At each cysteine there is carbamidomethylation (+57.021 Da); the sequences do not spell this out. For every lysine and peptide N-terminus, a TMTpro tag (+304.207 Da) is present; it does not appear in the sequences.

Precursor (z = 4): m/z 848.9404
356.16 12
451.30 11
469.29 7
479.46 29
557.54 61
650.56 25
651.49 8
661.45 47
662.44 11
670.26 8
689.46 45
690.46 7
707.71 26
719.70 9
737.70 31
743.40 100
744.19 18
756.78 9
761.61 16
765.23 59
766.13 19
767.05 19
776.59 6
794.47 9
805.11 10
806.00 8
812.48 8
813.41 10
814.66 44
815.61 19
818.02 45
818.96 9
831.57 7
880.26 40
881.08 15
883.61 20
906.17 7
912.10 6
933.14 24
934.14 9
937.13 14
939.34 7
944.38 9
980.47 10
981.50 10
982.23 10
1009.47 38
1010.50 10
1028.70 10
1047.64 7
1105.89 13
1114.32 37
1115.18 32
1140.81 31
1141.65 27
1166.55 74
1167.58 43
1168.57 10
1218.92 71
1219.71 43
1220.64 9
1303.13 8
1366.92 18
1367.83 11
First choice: LNFN[+0.9840]GEGEPEELMVDNWRPAQPLK
Confidence: fairly confident, 85%
Alternatives: LN[+0.9840]FNGEGEPEELMVDNWRPAQPLK (doubtful, 10%)
The site of the modification is ambiguous.
Mods: deamidation on N4
Formula: C139[13C]14H236N34[15N]4O46S
Theoretical neutral mass: 3391.7368 Da
Bond coverage: 12 of 23
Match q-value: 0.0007
Organism: Homo sapiens
Order taken from the database: L1-N4, G5-E6, G7-E8, P9-L12, P19-Q21, P22-L23
Assigned peaks, assuming the first: 743.40 [y16+++], 1166.55 [b8], 1218.92 [b18++], 557.54 [y7++], 765.23 [y10++], 661.45 [y3], 818.02 [b12++], 814.66 [y11++], 1167.58 [b8 iso1], 880.26 [y12++], 1114.32 [y16++], 1140.81 [b17++], 479.46 [y6++], 707.71 [y9++], 650.56 [y8++], 933.14 [b14++], 883.61 [b13++], 1366.92 [b21++], 662.44 [y3 iso1], 451.30 [y1], 981.50 [b15-H2O++], 980.47 [b6], 794.47 [b4], 1047.64 [b16++], 776.59 [b4-H2O]

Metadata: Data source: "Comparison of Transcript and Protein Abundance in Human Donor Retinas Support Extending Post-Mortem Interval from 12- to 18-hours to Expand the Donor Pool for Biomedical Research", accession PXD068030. organism=Homo sapiens. Experimental condition: material: retina (macular punch inferior to fovea); mixed in multiplex: post-mortem interval 12 h and 18 h, 7 donors; fraction: high pH fraction 26% acetonitrile. Proteins were proteolysed with trypsin. Acquired on Orbitrap Eclipse with CID. Fragment masses are of low resolution, good to about 0.5 m/z.